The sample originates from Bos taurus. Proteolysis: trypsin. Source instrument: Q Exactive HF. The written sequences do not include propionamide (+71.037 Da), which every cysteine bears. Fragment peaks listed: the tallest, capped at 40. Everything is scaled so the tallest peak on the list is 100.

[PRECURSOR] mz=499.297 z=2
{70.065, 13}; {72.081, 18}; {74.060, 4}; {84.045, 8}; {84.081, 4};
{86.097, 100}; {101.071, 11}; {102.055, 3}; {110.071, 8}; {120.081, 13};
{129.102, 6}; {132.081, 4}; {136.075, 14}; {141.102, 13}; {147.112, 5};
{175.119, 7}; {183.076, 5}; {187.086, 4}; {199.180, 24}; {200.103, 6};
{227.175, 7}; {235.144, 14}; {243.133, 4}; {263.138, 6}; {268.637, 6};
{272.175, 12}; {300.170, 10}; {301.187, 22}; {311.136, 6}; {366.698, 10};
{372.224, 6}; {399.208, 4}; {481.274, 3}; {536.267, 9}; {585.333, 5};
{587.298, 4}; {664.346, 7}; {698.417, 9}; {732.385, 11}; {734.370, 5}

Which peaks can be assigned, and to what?
y1 +K = 147.112 | y3 +PG = 301.187 | y4 +A = 372.224 | y6 +NV = 585.333 | y7 +L = 698.417 | b2 +LW = 300.170 | y1-H2O = 129.102 | a2 = 272.175 | imm. P = 70.065 | imm. V = 72.081 | imm. K-NH3 = 84.081 | imm. L/I = 86.097

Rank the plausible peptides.
  LWLNVAPGK | 0.99